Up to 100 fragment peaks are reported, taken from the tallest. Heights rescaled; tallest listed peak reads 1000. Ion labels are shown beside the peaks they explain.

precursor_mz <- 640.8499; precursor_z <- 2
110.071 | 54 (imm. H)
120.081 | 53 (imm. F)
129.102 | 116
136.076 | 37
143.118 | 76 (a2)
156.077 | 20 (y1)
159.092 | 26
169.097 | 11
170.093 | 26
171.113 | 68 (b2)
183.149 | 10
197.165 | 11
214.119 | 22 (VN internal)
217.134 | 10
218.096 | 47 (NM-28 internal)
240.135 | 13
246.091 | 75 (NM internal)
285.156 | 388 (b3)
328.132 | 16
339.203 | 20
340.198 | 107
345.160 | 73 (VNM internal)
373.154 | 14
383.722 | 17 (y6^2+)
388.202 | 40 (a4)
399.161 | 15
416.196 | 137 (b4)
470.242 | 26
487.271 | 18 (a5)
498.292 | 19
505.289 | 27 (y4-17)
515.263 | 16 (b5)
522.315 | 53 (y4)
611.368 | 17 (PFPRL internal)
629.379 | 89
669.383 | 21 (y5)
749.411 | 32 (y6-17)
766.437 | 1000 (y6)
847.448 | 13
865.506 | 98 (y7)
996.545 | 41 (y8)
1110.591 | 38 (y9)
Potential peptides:
- AVNMVPFPRLH: very high
Matched intensity: 81%
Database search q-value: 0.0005
Observed mass: 1279.685 Da

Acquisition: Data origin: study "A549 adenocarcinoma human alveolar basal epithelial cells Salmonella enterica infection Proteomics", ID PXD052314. Organisms in this study: Escherichia coli and Homo sapiens. Conditions of this sample: strain: A549; material: cells. The peptides went into the measurement without being digested by a protease. Mass spectrometer Orbitrap Exploris 480, fragmentation HCD.